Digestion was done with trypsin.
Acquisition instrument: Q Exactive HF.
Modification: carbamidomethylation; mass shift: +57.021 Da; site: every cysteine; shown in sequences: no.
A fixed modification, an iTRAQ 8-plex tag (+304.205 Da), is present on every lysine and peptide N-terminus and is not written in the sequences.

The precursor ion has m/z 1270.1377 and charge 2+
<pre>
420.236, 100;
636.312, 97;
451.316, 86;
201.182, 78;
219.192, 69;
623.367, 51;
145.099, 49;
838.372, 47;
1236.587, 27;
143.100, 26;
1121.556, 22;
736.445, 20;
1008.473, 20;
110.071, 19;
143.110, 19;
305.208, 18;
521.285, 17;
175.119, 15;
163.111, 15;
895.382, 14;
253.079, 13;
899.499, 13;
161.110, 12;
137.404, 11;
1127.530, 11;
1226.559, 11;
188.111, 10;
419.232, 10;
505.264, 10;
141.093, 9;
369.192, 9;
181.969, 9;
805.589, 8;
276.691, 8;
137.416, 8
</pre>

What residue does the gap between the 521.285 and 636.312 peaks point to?
Observed difference: 115.027. Matching residue: asparagine (N) with deamidation. Residue mass: 115.027.

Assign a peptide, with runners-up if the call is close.
#1 DTN(+0.98)SDGLIDFQEYIGDK: 0.99

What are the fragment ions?
b1 at 420.236; b3 at 636.312; y1 at 451.316; y3 at 623.367; b5 at 838.372; b9 at 1236.587; b8 at 1121.556; y4 at 736.445; b7 at 1008.473; whole tag at 305.208; b2 at 521.285; b6 at 895.382; y5 at 899.499

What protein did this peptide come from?
Reticulocalbin-3 (C7M84_021623, A0A3R7MFV7), residues 216 to 232.

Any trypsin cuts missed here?
It has none.

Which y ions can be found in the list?
y1, y3, y4 and y5.

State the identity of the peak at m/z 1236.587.
Ion b9 is the peak at m/z 1236.587: the first 9 residues (DTNSDGLID), charge 1+.